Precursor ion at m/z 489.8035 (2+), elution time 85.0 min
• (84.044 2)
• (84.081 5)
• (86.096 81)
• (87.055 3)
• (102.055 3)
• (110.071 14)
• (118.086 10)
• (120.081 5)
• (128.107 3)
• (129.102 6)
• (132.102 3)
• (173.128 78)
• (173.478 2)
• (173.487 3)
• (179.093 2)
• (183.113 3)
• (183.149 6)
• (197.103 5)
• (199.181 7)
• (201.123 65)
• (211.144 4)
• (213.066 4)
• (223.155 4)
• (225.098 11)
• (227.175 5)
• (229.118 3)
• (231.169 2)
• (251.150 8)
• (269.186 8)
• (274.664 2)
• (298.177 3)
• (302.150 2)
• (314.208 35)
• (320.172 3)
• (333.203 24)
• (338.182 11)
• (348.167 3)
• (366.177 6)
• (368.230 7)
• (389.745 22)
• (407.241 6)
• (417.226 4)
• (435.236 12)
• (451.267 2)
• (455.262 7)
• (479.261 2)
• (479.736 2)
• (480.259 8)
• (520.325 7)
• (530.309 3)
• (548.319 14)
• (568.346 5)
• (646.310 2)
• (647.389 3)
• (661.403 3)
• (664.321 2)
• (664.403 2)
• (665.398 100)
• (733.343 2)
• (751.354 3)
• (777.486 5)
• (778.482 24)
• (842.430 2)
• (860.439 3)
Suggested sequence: SLLPLSHLV
Match confidence: very high, 99%
Alternative assignments: n/a
PTMs: none
Error: +1.5 ppm
Intensity explained: 83%
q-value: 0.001
From protein: E3 ubiquitin-protein ligase RNF213 (RNF213, Q63HN8)
Measured neutral mass: 977.592 Da
Matched peaks:
• (84.044 2) (?)
• (84.081 5) (?)
• (86.096 81) (imm L/I)
• (87.055 3) (?)
• (102.055 3) (?)
• (110.071 14) (imm H)
• (118.086 10) (y1)
• (120.081 5) (?)
• (128.107 3) (?)
• (129.102 6) (?)
• (132.102 3) (?)
• (173.128 78) (a2)
• (173.478 2) (?)
• (173.487 3) (?)
• (179.093 2) (?)
• (183.113 3) (b2-H2O)
• (183.149 6) (int LP-CO)
• (197.103 5) (int SH-CO)
• (199.181 7) (int LL-CO)
• (201.123 65) (b2)
• (211.144 4) (int LP)
• (213.066 4) (?)
• (223.155 4) (int HL-CO)
• (225.098 11) (int SH)
• (227.175 5) (int LL)
• (229.118 3) (?)
• (231.169 2) (y2)
• (251.150 8) (int HL)
• (269.186 8) (?)
• (274.664 2) (?)
• (298.177 3) (int PLS)
• (302.150 2) (?)
• (314.208 35) (b3)
• (320.172 3) (int LSH-H2O)
• (333.203 24) (y6++)
• (338.182 11) (int LSH)
• (348.167 3) (?)
• (366.177 6) (?)
• (368.230 7) (y3)
• (389.745 22) (y7++)
• (407.241 6) (?)
• (417.226 4) (?)
• (435.236 12) (int PLSH)
• (451.267 2) (int LSHL)
• (455.262 7) (y4)
• (479.261 2) (?)
• (479.736 2) (?)
• (480.259 8) (?)
• (520.325 7) (?)
• (530.309 3) (?)
• (548.319 14) (int PLSHL)
• (568.346 5) (y5)
• (646.310 2) (?)
• (647.389 3) (y6-H2O)
• (661.403 3) (?)
• (664.321 2) (?)
• (664.403 2) (?)
• (665.398 100) (y6)
• (733.343 2) (?)
• (751.354 3) (?)
• (777.486 5) (?)
• (778.482 24) (y7)
• (842.430 2) (?)
• (860.439 3) (?)

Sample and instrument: Species sampled: Homo sapiens. Recorded for this sample: run type: fraction series; strain: SK-N-MC expressing HLA-A*02:01; material: cells; health: Ewing sarcoma; treatment: interferon gamma; dose: 100 IU/mL; time: 24 h; extract: HLA class I peptides (bb7.2 immunoprecipitation); fraction: 6. The analysis was done without digesting the sample with a protease. Peptides were fragmented with HCD and the spectra were recorded on Orbitrap Fusion.